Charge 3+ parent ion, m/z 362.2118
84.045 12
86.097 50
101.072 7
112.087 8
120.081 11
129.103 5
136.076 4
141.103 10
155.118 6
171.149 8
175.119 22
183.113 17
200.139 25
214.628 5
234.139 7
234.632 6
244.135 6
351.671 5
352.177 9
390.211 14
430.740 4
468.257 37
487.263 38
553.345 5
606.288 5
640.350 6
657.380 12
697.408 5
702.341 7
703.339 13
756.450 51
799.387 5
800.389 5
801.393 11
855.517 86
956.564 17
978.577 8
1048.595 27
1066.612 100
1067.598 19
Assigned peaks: 175.119 = y1 +R; 390.211 = y3 +SQ; 487.263 = y4 +P; 244.135 = y4^2; 756.450 = y6 +RI; 855.517 = y7 +V; 956.564 = y8 +T; 468.257 = b4-17; 234.139 = b4-18^2; 234.632 = b4-17^2; 101.072 = a1; 84.045 = immonium Q-17; 86.097 = immonium L/I; 112.087 = immonium R-17
Likeliest peptide: QTVRIPSQR - 0.99
PTMs: none
Chemical formula: C45H81N17O14
Mass error: -1.2 ppm
Cleavages seen: 6 of 8
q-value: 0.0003
Protein's organism: Homo sapiens
Stretches of unproven order: R4-I5, S7-Q8

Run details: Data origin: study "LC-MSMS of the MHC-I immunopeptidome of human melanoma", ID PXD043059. The biological material was derived from Homo sapiens. Data were acquired on peptides that had not been treated with a protease. MS/MS acquired on orbitrap.